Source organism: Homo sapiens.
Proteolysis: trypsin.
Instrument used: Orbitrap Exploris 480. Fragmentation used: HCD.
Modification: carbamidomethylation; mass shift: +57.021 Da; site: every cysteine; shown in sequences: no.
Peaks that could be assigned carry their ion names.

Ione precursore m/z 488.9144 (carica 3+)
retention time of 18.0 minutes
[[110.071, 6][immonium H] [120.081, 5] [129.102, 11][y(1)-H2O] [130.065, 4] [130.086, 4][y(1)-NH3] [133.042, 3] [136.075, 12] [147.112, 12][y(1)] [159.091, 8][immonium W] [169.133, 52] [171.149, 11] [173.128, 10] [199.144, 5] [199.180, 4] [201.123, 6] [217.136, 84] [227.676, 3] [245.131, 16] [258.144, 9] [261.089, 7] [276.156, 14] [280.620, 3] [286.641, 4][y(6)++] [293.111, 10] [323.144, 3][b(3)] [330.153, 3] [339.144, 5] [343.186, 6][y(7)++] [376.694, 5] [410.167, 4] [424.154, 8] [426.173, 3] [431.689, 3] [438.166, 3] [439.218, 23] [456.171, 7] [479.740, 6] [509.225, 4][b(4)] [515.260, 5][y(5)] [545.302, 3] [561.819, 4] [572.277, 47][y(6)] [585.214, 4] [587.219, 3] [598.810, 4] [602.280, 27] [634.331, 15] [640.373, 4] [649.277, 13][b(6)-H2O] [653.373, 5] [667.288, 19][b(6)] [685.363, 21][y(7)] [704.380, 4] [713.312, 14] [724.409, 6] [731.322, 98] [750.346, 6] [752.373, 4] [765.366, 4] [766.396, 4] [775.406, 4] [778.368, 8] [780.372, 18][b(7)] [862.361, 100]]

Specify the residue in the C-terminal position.
It is lysine (K).

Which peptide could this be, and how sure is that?
ANHWSAIIGGSHSK
Reliability: 0.99
Probably mixed in: IMEYYEK, charge 2, m/z 488.23; its peaks: 245.131 -> b(2), 276.156 -> y(2), 439.218 -> y(3), 602.280 -> y(4), 731.322 -> y(5), 862.361 -> y(6)